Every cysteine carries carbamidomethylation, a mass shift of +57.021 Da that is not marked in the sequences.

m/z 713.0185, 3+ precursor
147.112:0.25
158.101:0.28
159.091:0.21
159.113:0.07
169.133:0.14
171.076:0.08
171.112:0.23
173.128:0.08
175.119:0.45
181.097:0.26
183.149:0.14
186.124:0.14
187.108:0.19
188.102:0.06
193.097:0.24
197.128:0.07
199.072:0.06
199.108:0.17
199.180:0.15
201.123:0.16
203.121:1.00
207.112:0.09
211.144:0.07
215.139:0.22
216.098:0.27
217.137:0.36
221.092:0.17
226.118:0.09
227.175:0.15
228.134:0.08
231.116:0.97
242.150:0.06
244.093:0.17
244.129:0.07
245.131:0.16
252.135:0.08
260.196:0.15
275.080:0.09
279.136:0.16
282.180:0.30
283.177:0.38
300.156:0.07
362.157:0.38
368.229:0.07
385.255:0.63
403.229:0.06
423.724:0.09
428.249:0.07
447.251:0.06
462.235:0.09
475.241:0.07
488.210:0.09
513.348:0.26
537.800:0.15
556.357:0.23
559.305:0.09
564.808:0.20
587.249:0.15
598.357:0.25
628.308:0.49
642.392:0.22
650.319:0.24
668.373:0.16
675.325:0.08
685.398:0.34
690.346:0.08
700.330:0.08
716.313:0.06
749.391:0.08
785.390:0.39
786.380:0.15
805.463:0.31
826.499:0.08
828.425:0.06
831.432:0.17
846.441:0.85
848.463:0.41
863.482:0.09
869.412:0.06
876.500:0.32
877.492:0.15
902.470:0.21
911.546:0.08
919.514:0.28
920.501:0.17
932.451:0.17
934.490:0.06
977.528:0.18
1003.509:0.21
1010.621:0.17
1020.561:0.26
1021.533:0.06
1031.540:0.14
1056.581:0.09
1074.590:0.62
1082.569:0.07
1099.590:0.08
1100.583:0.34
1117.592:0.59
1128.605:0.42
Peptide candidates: no confident match

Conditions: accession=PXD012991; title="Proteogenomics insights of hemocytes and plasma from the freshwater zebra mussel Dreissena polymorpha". Taxonomy: Dreissena polymorpha. Cleavage enzyme: trypsin. The measurements were made on Q Exactive.